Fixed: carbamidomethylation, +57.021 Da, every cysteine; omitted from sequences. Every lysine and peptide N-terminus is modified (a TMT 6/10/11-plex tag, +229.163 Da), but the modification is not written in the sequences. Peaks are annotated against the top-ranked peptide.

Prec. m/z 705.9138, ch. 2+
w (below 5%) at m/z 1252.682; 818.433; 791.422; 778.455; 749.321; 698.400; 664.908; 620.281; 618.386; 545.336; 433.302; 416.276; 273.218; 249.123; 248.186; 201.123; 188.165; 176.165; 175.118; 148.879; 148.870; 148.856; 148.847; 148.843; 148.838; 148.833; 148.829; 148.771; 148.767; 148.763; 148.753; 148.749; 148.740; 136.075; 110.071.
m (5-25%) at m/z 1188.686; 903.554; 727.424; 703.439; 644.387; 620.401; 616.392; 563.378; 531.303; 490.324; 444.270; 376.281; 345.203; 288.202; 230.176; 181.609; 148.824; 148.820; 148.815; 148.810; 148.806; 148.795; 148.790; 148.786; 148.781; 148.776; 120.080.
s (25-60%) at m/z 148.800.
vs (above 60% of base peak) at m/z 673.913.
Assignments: 120.080 -> Imm-F | 345.203 -> b_1 | 376.281 -> y_1 | 416.276 -> a_2 | 444.270 -> b_2 | 531.303 -> b_3 | 616.392 -> a_4 | 620.401 -> y_3 | 644.387 -> b_4 | 673.913 -> precursor-CH4SO++ | 703.439 -> y_4-CH4SO | 727.424 -> b_5-CH4SO | 791.422 -> b_5 | 903.554 -> y_6-CH4SO
What it could be:
#1 DVSIM(ox)PFK	0.90
Modified residues: oxidation on M5
Mass error: +9.7 ppm
Intensity explained: 39%
Protein match: Chaperone protein DnaK (dnaK, P0A6Z0)
Species: Escherichia coli
Neutral mass: 1409.813 Da
Stretches of unproven order: P6-F7

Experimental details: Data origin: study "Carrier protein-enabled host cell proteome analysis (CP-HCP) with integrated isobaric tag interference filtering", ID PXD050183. The sample originates from Escherichia coli. The sample: strain: DH5-alpha; material: cell lysate digest; medium: LB broth. Enzyme: trypsin. Run on Orbitrap Fusion, fragmented with HCD.